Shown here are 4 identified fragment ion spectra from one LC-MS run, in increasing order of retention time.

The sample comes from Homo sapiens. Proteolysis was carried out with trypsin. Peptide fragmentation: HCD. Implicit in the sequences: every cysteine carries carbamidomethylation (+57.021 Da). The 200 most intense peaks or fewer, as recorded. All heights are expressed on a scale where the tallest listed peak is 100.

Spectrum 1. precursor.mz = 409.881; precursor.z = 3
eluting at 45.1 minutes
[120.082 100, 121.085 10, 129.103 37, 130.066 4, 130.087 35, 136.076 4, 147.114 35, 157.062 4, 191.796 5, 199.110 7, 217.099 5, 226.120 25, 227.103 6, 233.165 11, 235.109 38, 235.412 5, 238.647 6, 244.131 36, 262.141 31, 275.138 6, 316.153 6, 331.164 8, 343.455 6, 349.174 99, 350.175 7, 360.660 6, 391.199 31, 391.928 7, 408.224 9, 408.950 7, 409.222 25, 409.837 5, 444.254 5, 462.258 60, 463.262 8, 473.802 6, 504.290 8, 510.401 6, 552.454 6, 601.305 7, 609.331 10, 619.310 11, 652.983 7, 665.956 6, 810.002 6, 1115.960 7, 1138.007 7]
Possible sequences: {"KDFIN[Deamidated]FISDK": 0.99}
Modifications: deamidation on N5
Residues the ladder does not order: K1-D2
Marked peaks:
immonium F: 120.082
y3: 349.174
y4: 462.258
y1-H2O: 129.103
b2: 244.131
y1: 147.114
y1-NH3: 130.087
b3: 391.199
y2: 262.141
b2-H2O: 226.120
b5: 619.310
y5: 609.331
immonium F iso1: 121.085
y3-H2O: 331.164
b4: 504.290
y4 iso1: 463.262
b5-H2O: 601.305
y3 iso1: 350.175
int. ISD: 316.153
b2-NH3: 227.103

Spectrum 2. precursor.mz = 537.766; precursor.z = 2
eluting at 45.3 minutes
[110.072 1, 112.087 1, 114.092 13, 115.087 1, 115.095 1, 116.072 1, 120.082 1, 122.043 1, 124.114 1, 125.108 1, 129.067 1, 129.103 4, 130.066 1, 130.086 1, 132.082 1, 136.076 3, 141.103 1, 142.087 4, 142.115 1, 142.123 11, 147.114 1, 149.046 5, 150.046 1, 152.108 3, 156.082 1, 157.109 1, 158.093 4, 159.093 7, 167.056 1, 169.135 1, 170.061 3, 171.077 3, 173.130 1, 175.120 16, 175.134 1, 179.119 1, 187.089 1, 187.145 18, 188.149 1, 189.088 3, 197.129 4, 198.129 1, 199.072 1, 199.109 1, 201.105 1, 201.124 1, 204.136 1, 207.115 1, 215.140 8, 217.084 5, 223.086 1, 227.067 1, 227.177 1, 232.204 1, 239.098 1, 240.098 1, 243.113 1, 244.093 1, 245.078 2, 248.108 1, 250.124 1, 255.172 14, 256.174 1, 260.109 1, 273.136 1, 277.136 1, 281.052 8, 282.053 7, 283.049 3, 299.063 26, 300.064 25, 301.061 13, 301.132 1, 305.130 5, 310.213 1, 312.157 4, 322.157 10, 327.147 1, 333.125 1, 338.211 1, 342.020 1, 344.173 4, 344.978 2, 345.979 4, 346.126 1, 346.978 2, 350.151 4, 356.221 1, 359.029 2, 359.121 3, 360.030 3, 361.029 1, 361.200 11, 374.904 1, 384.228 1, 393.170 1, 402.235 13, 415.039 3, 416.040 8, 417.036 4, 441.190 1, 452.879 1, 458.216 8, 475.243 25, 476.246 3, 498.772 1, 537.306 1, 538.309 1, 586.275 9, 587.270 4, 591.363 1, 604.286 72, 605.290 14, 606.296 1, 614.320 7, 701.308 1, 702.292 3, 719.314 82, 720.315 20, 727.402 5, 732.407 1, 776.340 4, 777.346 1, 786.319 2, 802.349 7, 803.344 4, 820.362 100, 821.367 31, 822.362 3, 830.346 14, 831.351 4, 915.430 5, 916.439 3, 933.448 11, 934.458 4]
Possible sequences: {"[Acetyl]-VITDENWR": 0.99}
Modifications: acetylation on the N-terminus
Residues the ladder does not order: none
Marked peaks:
y6: 820.362
y5: 719.314
y4: 604.286
y6 iso1: 821.367
y3: 475.243
y5 iso1: 720.315
int. IT-CO: 187.145
y1: 175.120
y4 iso1: 605.290
b2: 255.172
a1: 114.092
y2: 361.200
y7: 933.448
y4-H2O: 586.275
int. IT: 215.140
y3-NH3: 458.216
immonium W: 159.093
y6-H2O: 802.349
int. TD: 217.084
y7-H2O: 915.430
y7 iso1: 934.458
y2-NH3: 344.173
int. IT-H2O: 197.129
b1: 142.087
y1-NH3: 158.093
y5-NH3: 702.292
int. TD-CO: 189.088
y3 iso1: 476.246
y7-H2O iso1: 916.439
int. DEN: 359.121
int. DE: 245.078
y5-H2O: 701.308
int. DE-H2O: 227.067
b3: 356.221
b2 iso1: 256.174
int. EN: 244.093
int. NW-CO: 273.136
b3-H2O: 338.211
a2: 227.177
y4 iso2: 606.296
int. TDE: 346.126
int. NW: 301.132
immonium R-NH3: 112.087
int. IT-CO iso1: 188.149
int. TD-H2O: 199.072
y1-H2O: 157.109
a1 iso1: 115.095

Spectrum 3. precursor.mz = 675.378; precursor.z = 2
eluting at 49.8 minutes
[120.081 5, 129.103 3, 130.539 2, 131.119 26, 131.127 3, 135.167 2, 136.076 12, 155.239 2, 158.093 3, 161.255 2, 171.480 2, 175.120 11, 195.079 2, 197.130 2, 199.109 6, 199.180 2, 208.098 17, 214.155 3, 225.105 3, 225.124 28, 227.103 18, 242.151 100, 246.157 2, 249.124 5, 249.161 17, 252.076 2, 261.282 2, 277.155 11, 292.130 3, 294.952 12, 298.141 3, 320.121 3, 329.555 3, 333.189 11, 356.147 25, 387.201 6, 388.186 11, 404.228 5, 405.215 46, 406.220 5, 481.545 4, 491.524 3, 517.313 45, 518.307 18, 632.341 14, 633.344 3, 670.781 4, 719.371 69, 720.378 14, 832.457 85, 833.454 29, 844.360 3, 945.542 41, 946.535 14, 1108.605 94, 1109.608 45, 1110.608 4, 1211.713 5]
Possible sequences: {"LQYIISDLASAR": 0.99}
Modifications: none
Residues the ladder does not order: L1-Q2
Marked peaks:
b2: 242.151
y10: 1108.605
y8: 832.457
y7: 719.371
b3: 405.215
y5: 517.313
y10 iso1: 1109.608
y9: 945.542
y8 iso1: 833.454
b2-NH3: 225.124
int. YI-CO: 249.161
y7 iso1: 720.378
y6: 632.341
immonium Y: 136.076
b3-NH3: 388.186
int. YI: 277.155
y1: 175.120
y3: 333.189
b3-H2O: 387.201
y4: 404.228
b3 iso1: 406.220
y10 iso2: 1110.608
y6 iso1: 633.344
a2: 214.155
int. QY: 292.130
y1-NH3: 158.093
y2: 246.157

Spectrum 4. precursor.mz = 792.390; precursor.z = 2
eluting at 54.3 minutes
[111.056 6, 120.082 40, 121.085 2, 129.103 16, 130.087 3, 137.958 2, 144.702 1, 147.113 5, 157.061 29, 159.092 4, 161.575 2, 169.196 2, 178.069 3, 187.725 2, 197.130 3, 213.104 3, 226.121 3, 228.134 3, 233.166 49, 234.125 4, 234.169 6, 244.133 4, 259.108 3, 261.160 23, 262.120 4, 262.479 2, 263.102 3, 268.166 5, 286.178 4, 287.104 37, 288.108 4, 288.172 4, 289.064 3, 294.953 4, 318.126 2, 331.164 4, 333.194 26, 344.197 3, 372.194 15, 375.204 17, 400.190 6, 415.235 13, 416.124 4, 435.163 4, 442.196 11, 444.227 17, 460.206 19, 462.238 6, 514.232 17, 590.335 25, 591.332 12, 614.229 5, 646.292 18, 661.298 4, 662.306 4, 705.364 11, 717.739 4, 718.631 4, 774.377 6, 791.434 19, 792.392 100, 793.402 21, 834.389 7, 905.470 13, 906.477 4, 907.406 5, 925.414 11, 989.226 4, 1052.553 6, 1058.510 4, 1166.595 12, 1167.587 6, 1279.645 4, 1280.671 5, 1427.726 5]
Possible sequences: {"[Acetyl]-DFINFISDKEWK": 0.99}
Modifications: acetylation on the N-terminus
Residues the ladder does not order: D1-I3, I6-S7
Marked peaks:
p^2: 792.392
int. FI-CO: 233.166
immonium F: 120.082
b2-H2O: 287.104
y2: 333.194
y4: 590.335
int. FI: 261.160
int. SDKE: 460.206
int. FIN: 375.204
b4-H2O: 514.232
y3-H2O: 444.227
y1-H2O: 129.103
y7: 905.470
y9: 1166.595
y5: 705.364
y8: 1052.553
b6-H2O: 774.377
b3-H2O: 400.190
y3: 462.238
int. FI-CO iso1: 234.169
y1: 147.113
immonium W: 159.092
b2-H2O iso1: 288.108
y7 iso1: 906.477
int. NF: 262.120
b5-H2O: 661.298
int. NF-CO: 234.125
int. DK: 244.133
int. SDK: 331.164
int. IN: 228.134
y1-NH3: 130.087
immonium F iso1: 121.085